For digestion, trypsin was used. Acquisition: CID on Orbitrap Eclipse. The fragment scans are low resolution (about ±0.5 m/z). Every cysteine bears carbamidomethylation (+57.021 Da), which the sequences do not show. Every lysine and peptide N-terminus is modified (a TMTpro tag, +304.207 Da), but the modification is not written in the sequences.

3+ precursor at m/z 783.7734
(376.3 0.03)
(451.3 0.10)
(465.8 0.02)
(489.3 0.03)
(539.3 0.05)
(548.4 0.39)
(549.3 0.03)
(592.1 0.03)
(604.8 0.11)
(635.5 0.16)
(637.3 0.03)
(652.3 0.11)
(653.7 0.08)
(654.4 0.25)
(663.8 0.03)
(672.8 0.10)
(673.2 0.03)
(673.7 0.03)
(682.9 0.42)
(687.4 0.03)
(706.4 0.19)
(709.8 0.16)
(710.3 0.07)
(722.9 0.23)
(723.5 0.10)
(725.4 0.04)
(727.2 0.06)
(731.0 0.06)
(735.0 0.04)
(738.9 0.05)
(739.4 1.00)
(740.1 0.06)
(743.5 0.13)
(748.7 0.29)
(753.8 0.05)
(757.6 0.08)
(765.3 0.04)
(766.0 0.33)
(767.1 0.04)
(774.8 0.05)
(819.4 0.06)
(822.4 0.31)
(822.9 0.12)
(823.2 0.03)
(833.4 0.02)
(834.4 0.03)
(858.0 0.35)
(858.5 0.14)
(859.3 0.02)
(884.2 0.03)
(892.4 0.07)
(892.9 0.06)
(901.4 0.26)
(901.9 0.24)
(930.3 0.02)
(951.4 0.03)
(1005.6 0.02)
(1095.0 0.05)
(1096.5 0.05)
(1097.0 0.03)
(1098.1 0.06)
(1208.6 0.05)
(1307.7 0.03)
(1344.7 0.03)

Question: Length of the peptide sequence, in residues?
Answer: Length: 15 residues.

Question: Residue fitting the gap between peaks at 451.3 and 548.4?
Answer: The spacing comes out at 97.1. That corresponds to proline (P), residue mass 97.1.

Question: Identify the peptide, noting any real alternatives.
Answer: ERQPDELTAWLASPK
Estimated confidence: near certain, 99%
Runners-up: none

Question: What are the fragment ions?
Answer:
548.4: y2
858.0: b12++
766.0: b10++
822.4: b11++
901.4: b13++
706.4: y4
635.5: y3
672.8: b9++
451.3: y1
710.3: y10++
819.4: y5
1344.7: b9
549.3: y2 isotope
465.8: b5++
1005.6: y6

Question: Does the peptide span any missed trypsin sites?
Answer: 1 (after R2).

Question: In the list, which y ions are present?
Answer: y1, y2, y3, y4, y5, y6 and y10.

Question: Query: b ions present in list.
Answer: b5, b9, b10, b11, b12 and b13.